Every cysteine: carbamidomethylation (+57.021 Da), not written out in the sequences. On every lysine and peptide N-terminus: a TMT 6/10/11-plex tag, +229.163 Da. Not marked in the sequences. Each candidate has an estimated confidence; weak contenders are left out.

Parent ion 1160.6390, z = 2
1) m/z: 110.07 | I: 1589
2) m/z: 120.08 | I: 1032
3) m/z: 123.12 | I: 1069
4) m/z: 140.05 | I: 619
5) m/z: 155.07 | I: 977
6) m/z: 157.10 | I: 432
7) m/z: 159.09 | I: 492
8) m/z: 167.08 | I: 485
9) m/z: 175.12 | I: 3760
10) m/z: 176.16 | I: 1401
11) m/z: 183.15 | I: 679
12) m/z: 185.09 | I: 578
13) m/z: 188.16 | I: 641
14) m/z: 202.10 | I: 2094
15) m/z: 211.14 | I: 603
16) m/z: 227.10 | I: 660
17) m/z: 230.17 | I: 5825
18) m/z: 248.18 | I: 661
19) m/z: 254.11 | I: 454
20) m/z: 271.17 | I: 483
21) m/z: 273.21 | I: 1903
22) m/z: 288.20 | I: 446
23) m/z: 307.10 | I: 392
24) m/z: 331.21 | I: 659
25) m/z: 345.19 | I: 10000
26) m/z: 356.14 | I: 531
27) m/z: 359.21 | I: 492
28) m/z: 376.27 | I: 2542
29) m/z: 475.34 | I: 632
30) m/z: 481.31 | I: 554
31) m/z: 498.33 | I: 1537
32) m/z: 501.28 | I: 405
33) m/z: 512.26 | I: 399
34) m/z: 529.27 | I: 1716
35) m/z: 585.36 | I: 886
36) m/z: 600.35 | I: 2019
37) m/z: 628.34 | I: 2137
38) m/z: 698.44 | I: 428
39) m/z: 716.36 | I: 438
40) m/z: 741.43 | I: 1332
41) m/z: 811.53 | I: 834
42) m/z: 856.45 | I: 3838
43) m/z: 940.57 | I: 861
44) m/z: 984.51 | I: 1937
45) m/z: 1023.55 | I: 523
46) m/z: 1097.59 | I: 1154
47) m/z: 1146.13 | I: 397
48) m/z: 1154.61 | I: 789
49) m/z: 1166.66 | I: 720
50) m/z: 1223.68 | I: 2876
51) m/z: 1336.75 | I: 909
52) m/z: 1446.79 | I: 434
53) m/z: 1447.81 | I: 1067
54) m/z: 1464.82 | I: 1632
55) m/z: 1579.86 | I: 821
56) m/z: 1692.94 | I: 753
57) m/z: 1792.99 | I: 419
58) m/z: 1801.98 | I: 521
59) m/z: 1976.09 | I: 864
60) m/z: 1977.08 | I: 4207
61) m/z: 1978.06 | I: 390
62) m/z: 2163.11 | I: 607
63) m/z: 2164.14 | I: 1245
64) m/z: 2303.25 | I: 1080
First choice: DPSVLDQIGPEELLSPIIR [strong, 90%]
Monoisotopic mass: 2319.2889 Da
Error: -11.0 ppm
Backbone bonds with an ion: 15 of 18
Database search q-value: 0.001
Organism: Nematostella vectensis
Stretches of unproven order: P2-S3, P10-E11, P16-I17
Fragment annotation:
mz,ion
345.19,b_1
230.17,intact tag
856.45,b_6
175.12,y_1
1223.68,y_11
628.34,b_4
600.35,a_4
984.51,b_7
529.27,b_3
1464.82,y_13
498.33,y_4
741.43,b_5
1097.59,b_8
1447.81,y_13-NH3
1336.75,y_12
585.36,y_5
1976.09,y_18
940.57,y_8
811.53,y_7
1579.86,y_14
1154.61,b_9
1692.94,y_15
1166.66,y_10
183.15,internal PI-CO
227.10,internal PE
211.14,internal PI
185.09,internal PS
481.31,y_4-NH3
356.14,internal PEE
167.08,internal PS-H2O
271.17,y_2-NH3
288.20,y_2
157.10,internal PS-CO
698.44,y_6
501.28,a_3
512.26,internal PSVLD

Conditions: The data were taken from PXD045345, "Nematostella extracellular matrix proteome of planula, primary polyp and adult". Source species: Nematostella vectensis. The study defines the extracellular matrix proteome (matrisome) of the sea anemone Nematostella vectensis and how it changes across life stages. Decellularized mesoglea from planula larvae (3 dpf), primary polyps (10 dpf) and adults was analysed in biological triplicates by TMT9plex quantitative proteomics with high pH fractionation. Conditions of this sample: material: decellularized mesoglea (extracellular matrix). Peptides were generated by digestion with trypsin. Tandem mass spectra were obtained on Q Exactive.